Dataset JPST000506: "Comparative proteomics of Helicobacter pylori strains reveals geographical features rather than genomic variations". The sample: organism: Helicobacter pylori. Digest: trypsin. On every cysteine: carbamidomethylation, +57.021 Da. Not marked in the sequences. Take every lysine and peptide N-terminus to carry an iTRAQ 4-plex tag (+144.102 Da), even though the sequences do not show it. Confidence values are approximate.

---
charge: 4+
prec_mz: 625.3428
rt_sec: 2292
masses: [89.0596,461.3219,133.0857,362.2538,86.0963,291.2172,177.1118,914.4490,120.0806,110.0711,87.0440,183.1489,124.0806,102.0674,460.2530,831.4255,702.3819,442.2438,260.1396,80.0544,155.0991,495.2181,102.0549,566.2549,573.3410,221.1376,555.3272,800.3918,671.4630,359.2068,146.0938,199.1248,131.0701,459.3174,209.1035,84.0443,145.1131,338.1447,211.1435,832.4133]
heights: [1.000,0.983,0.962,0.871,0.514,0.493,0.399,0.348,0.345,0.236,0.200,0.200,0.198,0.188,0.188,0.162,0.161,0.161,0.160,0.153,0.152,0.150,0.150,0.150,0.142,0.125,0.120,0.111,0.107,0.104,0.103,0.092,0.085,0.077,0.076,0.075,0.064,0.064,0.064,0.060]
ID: DVTIEEFNAVAHELDPIVAK
ID confidence: very high
Modified residues: only the fixed ones; Elemental formula: C107[13C]6H180N26[15N]2O35; Precursor mass error: +4.5 ppm; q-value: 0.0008; Measured neutral mass: 2497.342 Da
Assignments: y3 461.3219; y2 362.2538; immonium L/I 86.0963; y1 291.2172; b15^2 914.4490; immonium F 120.0806; immonium H 110.0711; internal-PI-28 183.1489; b3 460.2530; b6 831.4255; b5 702.3819; b3-18 442.2438; b1 260.1396; immonium E 102.0549; b4 573.3410; b4-18 555.3272; b13^2 800.3918; y5 671.4630; b2 359.2068; internal-AH 209.1035; immonium E-18 84.0443; internal-AHE 338.1447; internal-PI 211.1435